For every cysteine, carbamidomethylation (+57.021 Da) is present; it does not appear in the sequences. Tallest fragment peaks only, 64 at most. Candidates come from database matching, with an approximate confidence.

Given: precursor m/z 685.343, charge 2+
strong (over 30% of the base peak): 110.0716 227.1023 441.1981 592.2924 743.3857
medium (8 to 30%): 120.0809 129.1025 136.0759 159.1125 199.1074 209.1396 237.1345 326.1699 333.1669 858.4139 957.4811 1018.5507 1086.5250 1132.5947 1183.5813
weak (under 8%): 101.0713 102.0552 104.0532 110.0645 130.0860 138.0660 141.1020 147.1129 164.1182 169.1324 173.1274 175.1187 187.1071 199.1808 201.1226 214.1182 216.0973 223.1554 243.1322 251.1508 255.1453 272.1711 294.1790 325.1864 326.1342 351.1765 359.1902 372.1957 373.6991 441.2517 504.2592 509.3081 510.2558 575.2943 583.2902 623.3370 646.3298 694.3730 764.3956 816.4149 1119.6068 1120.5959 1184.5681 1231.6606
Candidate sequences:
1. SVPEVDPAATMPR, 99%
Calculated mass: 1368.6708 Da
Backbone bonds with an ion: 10 of 12
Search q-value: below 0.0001
Neutral mass: 1368.671 Da
Residues the ladder does not order: S1-V2, T10-M11
Annotated peaks:
m/z 743.3857: y7
m/z 441.1981: int. PEVD
m/z 592.2924: y11++
m/z 957.4811: y9
m/z 858.4139: y8
m/z 159.1125: a2
m/z 326.1699: int. VPE
m/z 1183.5813: y11
m/z 1086.5250: y10
m/z 175.1187: y1
m/z 187.1071: b2
m/z 575.2943: y5
m/z 102.0552: immonium E
m/z 504.2592: y4
m/z 372.1957: y7++
m/z 255.1453: y2-NH3
m/z 646.3298: y6
m/z 583.2902: y11-H2O++
m/z 104.0532: immonium M
m/z 272.1711: y2

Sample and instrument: The sample material stems from Homo sapiens. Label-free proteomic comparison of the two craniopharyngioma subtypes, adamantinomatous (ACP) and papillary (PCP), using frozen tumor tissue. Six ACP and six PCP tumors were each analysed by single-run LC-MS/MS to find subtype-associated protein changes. Sample details: material: tumor tissue; clinical group: papillary craniopharyngioma. Digestion enzyme: trypsin. These are HCD spectra acquired on Q Exactive Plus.